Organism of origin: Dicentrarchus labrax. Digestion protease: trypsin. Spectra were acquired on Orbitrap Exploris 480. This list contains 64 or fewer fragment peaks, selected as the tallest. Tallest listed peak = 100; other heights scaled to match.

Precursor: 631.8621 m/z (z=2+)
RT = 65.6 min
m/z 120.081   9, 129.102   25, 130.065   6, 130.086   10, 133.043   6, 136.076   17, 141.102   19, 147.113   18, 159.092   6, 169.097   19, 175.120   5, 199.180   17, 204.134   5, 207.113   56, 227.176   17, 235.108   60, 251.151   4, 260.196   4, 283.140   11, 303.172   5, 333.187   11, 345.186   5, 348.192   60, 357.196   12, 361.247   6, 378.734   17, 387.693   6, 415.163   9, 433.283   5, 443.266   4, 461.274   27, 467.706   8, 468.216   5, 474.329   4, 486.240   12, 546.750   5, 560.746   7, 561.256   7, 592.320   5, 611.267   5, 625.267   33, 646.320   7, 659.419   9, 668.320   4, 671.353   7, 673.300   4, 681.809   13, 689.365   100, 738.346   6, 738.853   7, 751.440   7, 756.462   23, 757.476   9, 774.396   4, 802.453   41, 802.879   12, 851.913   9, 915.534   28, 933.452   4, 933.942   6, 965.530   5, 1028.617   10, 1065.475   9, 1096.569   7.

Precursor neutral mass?
Take the m/z, subtract 1.00728, multiply what remains by 2, and you get 1261.710 Da.

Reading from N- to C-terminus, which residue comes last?
K, that is, lysine.

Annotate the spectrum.
y1: 147.113
y2: 204.134
y6: 689.365
y6++: 345.186
y8: 915.534
y9: 1028.617
b2: 235.108
b3: 348.192
b4: 461.274
b7: 802.453
y1-H2O: 129.102
y1-NH3: 130.086
y6-H2O: 671.353
b4-H2O: 443.266
a2: 207.113
a4: 433.283
int(II-CO): 199.180
int(II): 227.176
int(PMK): 357.196
int(PMKE): 486.240
Imm-F: 120.081

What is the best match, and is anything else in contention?
SFIIIPMKEGK (prob. 99%)

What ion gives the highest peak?
The peak at m/z 689.365 comes from y6, that is, the last 6 residues (PMKEGK), charge 1+.